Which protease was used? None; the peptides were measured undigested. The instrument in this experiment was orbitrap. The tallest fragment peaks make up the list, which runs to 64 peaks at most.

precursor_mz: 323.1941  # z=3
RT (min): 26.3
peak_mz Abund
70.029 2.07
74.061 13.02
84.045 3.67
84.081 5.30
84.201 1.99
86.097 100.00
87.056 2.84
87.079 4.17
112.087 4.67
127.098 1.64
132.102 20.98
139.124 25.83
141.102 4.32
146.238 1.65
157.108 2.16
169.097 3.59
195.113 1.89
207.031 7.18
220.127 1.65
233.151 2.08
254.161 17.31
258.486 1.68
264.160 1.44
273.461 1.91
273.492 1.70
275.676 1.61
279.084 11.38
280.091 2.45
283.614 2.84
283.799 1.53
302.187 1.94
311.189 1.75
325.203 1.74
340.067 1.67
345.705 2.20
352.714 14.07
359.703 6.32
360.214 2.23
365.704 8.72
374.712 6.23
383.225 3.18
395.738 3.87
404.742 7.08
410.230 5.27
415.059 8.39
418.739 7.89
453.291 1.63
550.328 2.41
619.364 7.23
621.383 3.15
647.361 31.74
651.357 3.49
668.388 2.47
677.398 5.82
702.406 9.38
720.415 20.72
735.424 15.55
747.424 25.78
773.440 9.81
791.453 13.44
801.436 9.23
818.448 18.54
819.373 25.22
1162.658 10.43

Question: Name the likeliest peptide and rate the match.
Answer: APRKPANTL (confidence 99%)

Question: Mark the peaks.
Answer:
74.061,immonium T
84.081,immonium K-17
86.097,immonium L/I
87.056,immonium N
112.087,immonium R-17
132.102,y(1)
141.102,a(2)
169.097,b(2)
233.151,y(2)
275.676,b(5)^2
302.187,b(6)-18^2
325.203,b(3)
359.703,b(7)-17^2
410.230,b(8)-17^2
418.739,b(8)^2
453.291,b(4)
621.383,b(6)
735.424,b(7)

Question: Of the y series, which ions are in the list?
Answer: y1 and y2.

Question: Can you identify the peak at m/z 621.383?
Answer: m/z 621.383 is assigned as b(6), that is, the first 6 residues (APRKPA), charge 1+.

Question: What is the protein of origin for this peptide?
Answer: ATPase MORC2 (MORC2, Q9Y6X9), residues 673 to 681.

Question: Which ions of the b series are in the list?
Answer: b2, b3, b4, b5, b6, b7 and b8.